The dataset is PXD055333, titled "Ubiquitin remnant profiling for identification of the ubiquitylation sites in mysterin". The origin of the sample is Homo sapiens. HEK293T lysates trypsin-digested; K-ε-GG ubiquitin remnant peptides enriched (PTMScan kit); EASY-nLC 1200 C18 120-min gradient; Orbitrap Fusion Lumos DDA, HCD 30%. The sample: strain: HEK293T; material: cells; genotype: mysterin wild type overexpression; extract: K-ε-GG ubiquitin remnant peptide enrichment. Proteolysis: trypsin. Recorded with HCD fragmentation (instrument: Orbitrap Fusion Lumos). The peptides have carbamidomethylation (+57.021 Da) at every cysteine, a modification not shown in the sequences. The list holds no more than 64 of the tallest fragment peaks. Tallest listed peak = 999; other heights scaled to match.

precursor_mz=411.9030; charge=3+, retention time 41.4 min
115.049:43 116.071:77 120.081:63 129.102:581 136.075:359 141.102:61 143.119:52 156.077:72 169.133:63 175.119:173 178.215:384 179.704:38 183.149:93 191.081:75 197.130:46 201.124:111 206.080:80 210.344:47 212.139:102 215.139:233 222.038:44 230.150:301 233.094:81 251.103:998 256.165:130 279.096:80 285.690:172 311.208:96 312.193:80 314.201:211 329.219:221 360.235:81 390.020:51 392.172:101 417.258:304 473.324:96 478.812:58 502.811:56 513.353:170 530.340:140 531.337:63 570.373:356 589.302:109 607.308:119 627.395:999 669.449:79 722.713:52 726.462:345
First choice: DYTKVPIK[+114.0429]R, 99%
PTMs: a diglycine remnant of ubiquitin on K8
Chemical formula: C55H92N16O16
Monoisotopic mass: 1232.6877 Da
Cleavages seen: 6 of 8
Protein: Melanoma-associated antigen D1 (MAGED1, Q9Y5V3)
Taxon: Homo sapiens
Measured neutral mass: 1232.687 Da
Residues whose order the peaks leave open: D1-Y2, T3-K4
Peak assignments: 175.119 = y1, 417.258 = y2, 530.340 = y3, 627.395 = y4, 314.201 = y4(2+), 726.462 = y5, 279.096 = b2, 607.308 = b5, 589.302 = b5-18, 251.103 = a2, 169.133 = int(VP-28), 197.130 = int(VP), 212.139 = int(TK-18), 230.150 = int(TK), 311.208 = int(TKV-18), 329.219 = int(TKV), 136.075 = imm. Y